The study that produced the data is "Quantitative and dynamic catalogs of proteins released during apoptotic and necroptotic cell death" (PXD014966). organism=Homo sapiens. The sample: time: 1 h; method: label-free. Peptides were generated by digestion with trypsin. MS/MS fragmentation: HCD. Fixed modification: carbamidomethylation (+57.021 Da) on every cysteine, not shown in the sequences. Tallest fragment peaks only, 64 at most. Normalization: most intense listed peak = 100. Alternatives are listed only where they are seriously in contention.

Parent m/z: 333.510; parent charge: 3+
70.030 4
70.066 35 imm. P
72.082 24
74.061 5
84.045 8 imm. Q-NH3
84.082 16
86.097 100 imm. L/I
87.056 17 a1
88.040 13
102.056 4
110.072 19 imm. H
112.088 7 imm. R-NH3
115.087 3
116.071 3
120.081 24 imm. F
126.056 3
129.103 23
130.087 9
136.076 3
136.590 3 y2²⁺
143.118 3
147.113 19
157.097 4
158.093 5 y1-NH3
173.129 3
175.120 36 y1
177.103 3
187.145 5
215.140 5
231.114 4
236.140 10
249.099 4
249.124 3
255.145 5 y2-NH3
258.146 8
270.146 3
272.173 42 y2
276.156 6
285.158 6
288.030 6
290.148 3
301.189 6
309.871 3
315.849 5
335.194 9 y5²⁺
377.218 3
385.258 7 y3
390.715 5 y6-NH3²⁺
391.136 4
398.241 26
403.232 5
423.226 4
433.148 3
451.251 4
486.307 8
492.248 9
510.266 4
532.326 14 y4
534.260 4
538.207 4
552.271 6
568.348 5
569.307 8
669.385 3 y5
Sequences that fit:
1) NSQHFLPR [high]
Modified residues: none
Molecular formula: C44H67N15O12
Explained intensity: 52%
Bonds covered: 5 of 7
Residues the ladder does not order: N1-Q3